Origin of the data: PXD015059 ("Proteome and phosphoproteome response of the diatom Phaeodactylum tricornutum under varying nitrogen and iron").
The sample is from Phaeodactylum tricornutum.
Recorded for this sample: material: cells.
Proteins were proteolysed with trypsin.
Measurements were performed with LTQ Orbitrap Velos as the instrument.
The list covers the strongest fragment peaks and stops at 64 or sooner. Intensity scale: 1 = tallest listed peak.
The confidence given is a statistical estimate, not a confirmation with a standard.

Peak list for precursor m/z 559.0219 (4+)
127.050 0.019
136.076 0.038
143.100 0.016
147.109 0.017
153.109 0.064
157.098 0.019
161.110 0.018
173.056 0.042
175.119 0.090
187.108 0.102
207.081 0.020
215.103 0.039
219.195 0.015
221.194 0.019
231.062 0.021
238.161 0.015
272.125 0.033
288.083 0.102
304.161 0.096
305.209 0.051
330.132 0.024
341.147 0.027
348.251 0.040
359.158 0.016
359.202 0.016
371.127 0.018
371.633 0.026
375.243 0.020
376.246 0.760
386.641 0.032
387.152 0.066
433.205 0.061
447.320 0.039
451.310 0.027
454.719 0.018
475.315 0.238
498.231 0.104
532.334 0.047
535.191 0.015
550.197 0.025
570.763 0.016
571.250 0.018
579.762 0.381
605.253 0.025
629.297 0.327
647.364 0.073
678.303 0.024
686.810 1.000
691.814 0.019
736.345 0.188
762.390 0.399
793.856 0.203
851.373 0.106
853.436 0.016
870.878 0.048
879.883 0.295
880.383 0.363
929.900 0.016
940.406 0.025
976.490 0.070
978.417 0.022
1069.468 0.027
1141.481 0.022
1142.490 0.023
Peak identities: 136.076 -> imm. Y; 157.098 -> int VG; 173.056 -> int GD; 175.119 -> y1; 187.108 -> int DV-CO; 215.103 -> int DV; 231.062 -> int DD; 272.125 -> int VGD; 288.083 -> int GDD; 304.161 -> y2; 330.132 -> int DDV; 348.251 -> a1; 376.246 -> b1; 387.152 -> int VGDD; 433.205 -> y3; 447.320 -> a2; 454.719 -> y7++; 475.315 -> b2; 498.231 -> y8++; 532.334 -> b3; 570.763 -> y9-H2O++; 571.250 -> y9-NH3++; 579.762 -> y9++; 605.253 -> y5; 629.297 -> y10++; 647.364 -> b4; 678.303 -> y11-NH3++; 686.810 -> y11++; 736.345 -> y12++; 762.390 -> b5; 793.856 -> y13++; 851.373 -> y14++; 870.878 -> y15-H2O++; 879.883 -> y15++; 880.383 -> y15++ isotope; 976.490 -> b7; 978.417 -> y8-NH3; 1141.481 -> y9-NH3; 1142.490 -> y9-NH3 isotope
Ranked matches:
- (+304.21)-AVGDDVDVYSFRGDEER - 0.99
Modified residues: an iTRAQ 8-plex tag on the N-terminus
Molecular formula: C88[13C]7H145N26[15N]O35
Calculated monoisotopic mass: 2232.0602 Da
Explained intensity: 91%
Backbone bonds with an ion: 14 of 16
Species: Phaeodactylum tricornutum
Order not fixed by the main ion series: F11-R12, G13-D14